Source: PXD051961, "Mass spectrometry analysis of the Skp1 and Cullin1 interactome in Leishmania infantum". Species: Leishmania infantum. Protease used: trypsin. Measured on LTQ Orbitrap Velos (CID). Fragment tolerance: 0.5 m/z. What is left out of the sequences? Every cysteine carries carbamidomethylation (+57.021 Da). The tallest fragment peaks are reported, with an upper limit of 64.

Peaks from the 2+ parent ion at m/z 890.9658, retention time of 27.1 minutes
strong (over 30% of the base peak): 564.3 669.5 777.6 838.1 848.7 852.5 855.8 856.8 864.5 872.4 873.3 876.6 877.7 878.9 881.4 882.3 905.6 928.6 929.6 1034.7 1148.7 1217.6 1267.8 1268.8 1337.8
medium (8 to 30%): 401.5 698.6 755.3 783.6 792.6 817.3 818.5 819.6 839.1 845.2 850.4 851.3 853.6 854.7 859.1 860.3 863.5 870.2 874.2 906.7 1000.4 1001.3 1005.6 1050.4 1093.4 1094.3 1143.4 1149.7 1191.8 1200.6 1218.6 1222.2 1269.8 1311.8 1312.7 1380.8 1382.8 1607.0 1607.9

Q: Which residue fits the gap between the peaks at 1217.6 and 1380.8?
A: The spacing of 163.2 matches tyrosine (Y), whose residue mass is 163.1.

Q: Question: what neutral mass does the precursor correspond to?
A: Neutral mass = 2 × (m/z − 1.00728) = 1779.917 Da.

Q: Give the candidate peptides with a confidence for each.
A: VVAEAYNEQNVYLLR
Est. probability: 99%

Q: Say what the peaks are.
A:
y3	401.5
y4	564.3
y6	777.6
b8	876.6
y7	905.6
y7 isotope	906.7
y8	1034.7
y9	1148.7
y9 isotope	1149.7
b11-NH3	1200.6
b11	1217.6
b11 isotope	1218.6
y10	1311.8
y10 isotope	1312.7
b12	1380.8
y11	1382.8
b14	1607.0
b14 isotope	1607.9

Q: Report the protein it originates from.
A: Hypothetical_protein_-_conserved (LINF_330019800, A0A6L0XXY7), residues 70 to 84.

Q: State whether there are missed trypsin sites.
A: No missed cleavages.